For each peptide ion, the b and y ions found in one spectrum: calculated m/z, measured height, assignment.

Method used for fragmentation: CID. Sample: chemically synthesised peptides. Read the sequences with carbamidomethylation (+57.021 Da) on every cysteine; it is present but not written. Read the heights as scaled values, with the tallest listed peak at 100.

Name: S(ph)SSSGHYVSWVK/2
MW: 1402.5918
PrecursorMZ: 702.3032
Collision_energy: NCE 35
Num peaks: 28
246.181 11 y2
255.038 6 b2
312.095 7 b6²⁺
342.070 7 b3
391.216 3 y6²⁺
393.626 3 b7²⁺
429.102 5 b4
432.261 12 y3
443.161 19 b8²⁺
459.745 66 y7²⁺
486.123 7 b5
488.256 15 y8²⁺
519.293 59 y4
531.772 39 y9²⁺
575.288 59 y10²⁺
579.716 20 b10²⁺
618.361 100 y5
623.182 19 b6
629.250 37 b11²⁺
781.424 27 y6
786.245 15 b7
885.314 26 b8
918.483 23 y7
972.346 4 b9
975.505 20 y8
1062.537 24 y9
1158.425 9 b10
1257.494 23 b11

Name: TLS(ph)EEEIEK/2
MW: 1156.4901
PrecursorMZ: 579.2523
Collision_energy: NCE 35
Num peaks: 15
215.139 27 b2
276.155 7 y2
382.137 3 b3
389.239 8 y3
472.186 2 y7²⁺
511.180 1 b4
518.282 9 y4
528.728 8 y8²⁺
640.223 3 b5
647.325 12 y5
769.265 2 b6
776.367 9 y6
882.349 2 b7
943.366 100 y7
1011.392 2 b8

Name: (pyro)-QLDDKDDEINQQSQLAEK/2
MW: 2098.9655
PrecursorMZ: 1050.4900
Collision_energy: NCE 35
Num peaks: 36
347.193 12 y3
455.177 5 b4
460.277 17 y4
583.272 8 b5
585.251 4 b10²⁺
588.335 7 y5
649.281 2 b11²⁺
675.367 40 y6
698.299 35 b6
713.310 3 b12²⁺
756.826 2 b13²⁺
759.358 2 y13²⁺
803.426 29 y7
813.326 58 b7
823.405 66 y14²⁺
877.397 10 b15²⁺
880.919 100 y15²⁺
912.916 1 b16²⁺
931.484 24 y8
938.432 13 y16²⁺
942.369 19 b8
977.437 3 b17²⁺
994.974 2 y17²⁺
1055.453 9 b9
1158.611 50 y10
1169.496 19 b10
1287.654 51 y11
1297.554 12 b11
1402.681 35 y12
1425.613 13 b12
1512.645 4 b13
1517.708 35 y13
1640.703 6 b14
1753.787 9 b15
1824.825 6 b16
1953.867 9 b17

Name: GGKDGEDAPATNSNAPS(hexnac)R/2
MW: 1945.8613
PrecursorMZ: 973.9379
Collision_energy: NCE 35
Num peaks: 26
358.172 15 b4
415.194 3 b5
544.236 19 b6
562.283 23 y3
633.320 9 y4
659.263 81 b7
730.300 56 b8
747.363 4 y5
827.353 3 b9
834.395 11 y6
898.390 10 b10
916.917 9 y16²⁺
948.438 11 y7
999.438 9 b11
1049.486 11 y8
1113.481 11 b12
1120.523 4 y9
1200.513 21 b13
1217.576 93 y10
1288.613 100 y11
1314.556 11 b14
1385.593 35 b15
1403.640 15 y12
1532.682 1 y13
1589.704 15 y14
1704.731 6 y15

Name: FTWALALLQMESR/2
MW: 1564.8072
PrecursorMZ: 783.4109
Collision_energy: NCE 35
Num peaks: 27
249.123 1 b2
262.151 20 y2
391.194 15 y3
435.203 3 b3
474.253 1 y8²⁺
506.240 11 b4
522.234 52 y4
530.795 3 y9²⁺
566.313 1 y10²⁺
619.324 21 b5
650.293 100 y5
659.353 20 y11²⁺
690.361 36 b6
709.877 3 y12²⁺
763.377 85 y6
803.445 36 b7
876.461 59 y7
916.529 62 b8
947.498 65 y8
1044.588 32 b9
1060.582 27 y9
1131.619 8 y10
1175.628 23 b10
1304.671 41 b11
1317.698 4 y11
1391.703 13 b12
1418.746 5 y12

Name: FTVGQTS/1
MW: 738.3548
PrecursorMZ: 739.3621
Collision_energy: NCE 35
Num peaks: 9
249.123 1 b2
335.156 7 y3
348.192 3 b3
392.178 12 y4
405.213 4 b4
491.246 70 y5
533.272 93 b5
592.294 3 y6
634.320 100 b6

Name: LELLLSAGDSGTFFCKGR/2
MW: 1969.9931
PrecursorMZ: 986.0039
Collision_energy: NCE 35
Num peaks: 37
356.218 24 b3
360.235 3 y3
469.302 18 b4
520.266 15 y4
530.256 2 y9²⁺
582.386 11 b5
616.280 4 y11²⁺
651.798 9 y12²⁺
667.334 20 y5
669.418 4 b6
695.314 14 y13²⁺
740.455 6 b7
751.856 24 y14²⁺
797.477 3 b8
808.398 33 y15²⁺
814.403 19 y6
864.941 48 y16²⁺
898.948 2 b17²⁺
912.504 19 b9
915.451 8 y7
929.462 11 y17²⁺
972.472 22 y8
999.536 3 b10
1056.557 2 b11
1059.504 100 y9
1157.605 6 b12
1174.531 22 y10
1231.552 88 y11
1302.590 55 y12
1304.673 9 b13
1389.622 97 y13
1451.742 3 b14
1502.706 26 y14
1615.790 4 y15
1728.874 2 y16
1739.867 3 b16
1796.889 2 b17

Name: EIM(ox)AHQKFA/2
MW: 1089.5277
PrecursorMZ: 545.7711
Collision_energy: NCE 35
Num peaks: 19
237.123 23 y2
243.134 3 b2
247.142 2 y4²⁺
351.190 2 y6²⁺
365.218 11 y3
390.169 4 b3
424.708 19 y7²⁺
427.713 7 b7²⁺
461.206 2 b4
481.250 16 y8²⁺
493.277 22 y4
501.247 100 b8²⁺
598.265 9 b5
630.336 12 y5
701.373 13 y6
726.324 11 b6
848.408 7 y7
854.419 29 b7
961.492 1 y8

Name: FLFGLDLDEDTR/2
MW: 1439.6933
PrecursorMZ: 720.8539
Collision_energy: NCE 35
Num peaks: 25
261.160 15 b2
276.167 20 y2
374.677 2 y6²⁺
391.194 5 y3
408.228 10 b3
432.191 2 y7²⁺
465.250 9 b4
488.733 4 y8²⁺
517.243 1 y9²⁺
520.236 12 y4
578.334 25 b5
590.778 98 y10²⁺
635.263 42 y5
647.320 10 y11²⁺
693.361 27 b6
748.347 30 y6
806.445 13 b7
863.374 100 y7
921.472 6 b8
976.458 22 y8
1033.480 65 y9
1050.514 3 b9
1165.541 17 b10
1180.548 60 y10
1266.589 3 b11

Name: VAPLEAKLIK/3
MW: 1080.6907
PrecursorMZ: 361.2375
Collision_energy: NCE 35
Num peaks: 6
171.113 47 b2
286.710 16 y5²⁺
456.300 100 y8²⁺
491.818 25 y9²⁺
510.292 4 b5
701.456 4 y6

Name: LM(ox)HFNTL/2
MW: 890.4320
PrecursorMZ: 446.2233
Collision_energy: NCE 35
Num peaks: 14
132.102 12 y1
233.150 46 y2
261.127 8 b2
330.152 8 b5²⁺
347.193 8 y3
380.676 100 b6²⁺
389.681 12 y6²⁺
398.186 15 b3
494.261 8 y4
545.254 19 b4
631.320 12 y5
659.297 65 b5
760.345 77 b6
778.355 12 y6

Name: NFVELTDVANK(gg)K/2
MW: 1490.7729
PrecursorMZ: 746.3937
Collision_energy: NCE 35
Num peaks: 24
262.119 23 b2
361.187 47 b3
389.251 13 y2
445.241 2 y7²⁺
490.230 29 b4
501.783 6 y8²⁺
503.294 56 y3
566.304 6 y9²⁺
574.331 67 y4
603.314 25 b5
615.838 67 y10²⁺
673.399 52 y5
689.372 49 y11²⁺
704.361 18 b6
788.426 71 y6
819.388 14 b7
889.474 100 y7
918.457 18 b8
989.494 18 b9
1002.558 57 y8
1103.537 6 b10
1131.600 90 y9
1230.669 30 y10
1345.675 11 b11

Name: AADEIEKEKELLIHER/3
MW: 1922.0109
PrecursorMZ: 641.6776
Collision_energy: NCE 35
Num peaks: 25
258.108 7 b3
304.162 7 y2
387.151 13 b4
441.220 53 y3
455.261 13 y7²⁺
500.235 13 b5
554.305 80 y4
572.280 20 b10²⁺
628.822 13 b11²⁺
629.278 20 b6
647.878 7 y10²⁺
667.389 53 y5
685.364 13 b12²⁺
712.399 40 y11²⁺
741.906 20 b13²⁺
757.373 13 b7
768.941 60 y12²⁺
780.473 33 y6
810.436 13 b14²⁺
833.462 27 y13²⁺
874.957 13 b15²⁺
886.415 13 b8
890.976 100 y14²⁺
909.515 20 y7
926.494 7 y15²⁺